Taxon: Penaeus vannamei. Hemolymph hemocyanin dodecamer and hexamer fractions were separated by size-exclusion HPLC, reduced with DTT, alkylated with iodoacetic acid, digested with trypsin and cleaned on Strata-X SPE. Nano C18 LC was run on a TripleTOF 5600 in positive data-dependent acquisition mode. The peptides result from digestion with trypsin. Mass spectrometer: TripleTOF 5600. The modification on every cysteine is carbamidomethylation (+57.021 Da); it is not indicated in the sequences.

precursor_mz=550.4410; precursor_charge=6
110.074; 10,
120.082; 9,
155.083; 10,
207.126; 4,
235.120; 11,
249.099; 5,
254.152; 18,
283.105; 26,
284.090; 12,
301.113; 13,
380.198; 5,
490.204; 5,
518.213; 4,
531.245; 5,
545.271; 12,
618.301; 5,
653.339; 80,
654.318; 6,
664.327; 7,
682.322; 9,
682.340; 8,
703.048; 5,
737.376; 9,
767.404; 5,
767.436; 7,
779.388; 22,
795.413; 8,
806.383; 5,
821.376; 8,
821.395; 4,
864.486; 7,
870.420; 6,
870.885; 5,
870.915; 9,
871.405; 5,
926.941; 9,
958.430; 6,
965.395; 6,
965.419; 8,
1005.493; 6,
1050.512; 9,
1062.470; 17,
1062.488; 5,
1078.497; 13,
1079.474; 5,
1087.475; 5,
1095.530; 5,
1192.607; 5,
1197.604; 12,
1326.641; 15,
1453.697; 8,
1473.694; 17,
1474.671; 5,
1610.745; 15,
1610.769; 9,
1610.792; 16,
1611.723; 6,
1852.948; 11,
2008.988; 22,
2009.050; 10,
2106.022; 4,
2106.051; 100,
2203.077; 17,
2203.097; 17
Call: QGDPHGKFDLPPGVLEHFETATRDPSFFR
Confidence: high, 90%
Other contenders: nothing close
PTMs: none | Formula: C150H217N41O44 | Calculated mass: 3296.6003 Da | Mass error: +0.6 ppm | Matched intensity: 56% | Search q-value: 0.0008
Matched peaks:
- immonium H, 110.07
- immonium F, 120.08
- int. PG, 155.08
- int. PH, 235.12
- b3-H2O, 283.11
- b3-NH3, 284.09
- b3, 301.11
- y15^3+, 618.30
- y5, 653.34
- y14^2+, 870.42
- y14^2+ iso1, 870.92
- y15^2+, 926.94
- b9-NH3, 965.42
- b10-NH3, 1078.50
- b10, 1095.53
- y10, 1197.60
- y11, 1326.64
- y12, 1473.69
- y13, 1610.77
- y17, 2008.99
- y18, 2106.05
- y19, 2203.10